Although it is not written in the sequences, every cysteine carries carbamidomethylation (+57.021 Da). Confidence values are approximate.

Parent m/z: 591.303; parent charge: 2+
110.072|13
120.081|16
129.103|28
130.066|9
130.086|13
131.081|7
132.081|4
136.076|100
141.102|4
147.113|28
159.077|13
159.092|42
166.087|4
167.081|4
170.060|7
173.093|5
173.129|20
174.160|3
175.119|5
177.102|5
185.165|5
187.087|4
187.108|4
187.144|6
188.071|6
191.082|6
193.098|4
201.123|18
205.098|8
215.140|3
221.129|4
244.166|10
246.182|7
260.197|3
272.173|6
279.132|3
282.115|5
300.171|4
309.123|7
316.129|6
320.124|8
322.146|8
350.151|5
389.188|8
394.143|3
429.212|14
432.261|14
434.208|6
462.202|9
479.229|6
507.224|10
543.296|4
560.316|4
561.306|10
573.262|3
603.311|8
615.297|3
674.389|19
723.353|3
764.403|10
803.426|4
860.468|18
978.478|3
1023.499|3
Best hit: TGYWIEWVK - confident
Modified residues: none
Explained intensity: 53%
Cleavages seen: 7 of 8
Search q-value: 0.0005
Residues whose order the peaks leave open: T1-G2
Ion assignments:
* 129.103 = y_1-H2O+
* 130.086 = y_1-NH3+
* 131.081 = a_2+
* 136.076 = immonium Y
* 147.113 = y_1+
* 159.077 = b_2+
* 159.092 = immonium W
* 246.182 = y_2+
* 300.171 = internal WI
* 316.129 = internal EW
* 350.151 = internal YW
* 429.212 = internal WIE
* 432.261 = y_3+
* 543.296 = y_4-H2O+
* 561.306 = y_4+
* 615.297 = internal WIEW
* 674.389 = y_5+
* 860.468 = y_6+

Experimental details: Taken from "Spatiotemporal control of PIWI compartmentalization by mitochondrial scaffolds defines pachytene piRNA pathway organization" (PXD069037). Sample organism: Mus musculus. Recorded for this sample: material: testis; genotype: wild type; time: adult; extract: immunoprecipitate. Protease for the digest: trypsin. Spectra were acquired on Q Exactive. Fragments with a clear isotope pattern were recalculated as singly charged ions.